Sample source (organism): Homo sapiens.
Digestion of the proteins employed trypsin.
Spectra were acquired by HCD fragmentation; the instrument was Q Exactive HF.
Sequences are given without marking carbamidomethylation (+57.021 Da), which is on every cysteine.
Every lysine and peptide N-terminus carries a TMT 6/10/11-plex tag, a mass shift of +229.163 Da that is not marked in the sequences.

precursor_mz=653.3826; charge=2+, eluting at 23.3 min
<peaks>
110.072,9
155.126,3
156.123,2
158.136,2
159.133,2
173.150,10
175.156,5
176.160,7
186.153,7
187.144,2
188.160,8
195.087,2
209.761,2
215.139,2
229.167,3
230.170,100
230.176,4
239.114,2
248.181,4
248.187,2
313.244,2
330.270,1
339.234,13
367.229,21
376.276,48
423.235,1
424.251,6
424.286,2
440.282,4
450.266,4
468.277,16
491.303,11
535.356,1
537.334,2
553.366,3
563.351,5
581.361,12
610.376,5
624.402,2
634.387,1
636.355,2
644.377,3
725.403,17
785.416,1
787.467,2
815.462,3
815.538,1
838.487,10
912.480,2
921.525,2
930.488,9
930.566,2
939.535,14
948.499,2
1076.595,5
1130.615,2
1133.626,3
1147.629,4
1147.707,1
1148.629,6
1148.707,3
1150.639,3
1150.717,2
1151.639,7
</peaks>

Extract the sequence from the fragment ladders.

The precursor has m/z 653.3826 and charge 2+, which gives a neutral mass of 1304.751 Da.

In the y series, reading runs from the C-terminus and begins at water plus a proton (19.018):
y1 376.276: +357.258 = K(+229.16)
y2 491.303: +115.027 = D
y4 725.403: +234.100 = a gap that could be A + Y, or F + S, or H + P
y5 838.487: +113.084 = L/I
y6 939.535: +101.048 = T
MH+ minus the last y ion: 366.22 = H with the terminal +229.16

Take a proton (1.007) as the start and read the b series from the N-terminus:
b1 367.229: +366.222 = H with the terminal +229.16
b2 468.277: +101.048 = T
b3 581.361: +113.084 = L/I
b5 815.462: +234.101 = a gap that could be A + Y, or F + S, or H + P
b6 930.488: +115.026 = D
Last b ion to MH+ minus water: 357.26 = K(+229.16)

Partial sequence: HTL<234.101>DK. I and L are not distinguished.

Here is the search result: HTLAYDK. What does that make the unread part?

The gap of 234.101 is AY, calculated 234.100.
Whole peptide: calculated 1304.749 Da, measured 1304.751.

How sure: 98%
Annotated peaks: tag ion at 230.170, y1 at 376.276, b1 at 367.229, y4 at 725.403, b2 at 468.277, y6 at 939.535, a1 at 339.234, b3 at 581.361, y2 at 491.303, y5 at 838.487, H immonium at 110.072, b6 at 930.488, b3-H2O at 563.351, a2 at 440.282, b2-H2O at 450.266, p-H2O(2+) at 644.377, a3 at 553.366, b5 at 815.462, int. TL at 215.139, y6-H2O at 921.525, b6-H2O at 912.480, a5 at 787.467, y3-H2O at 636.355, int. TL-CO at 187.144, b4-H2O at 634.387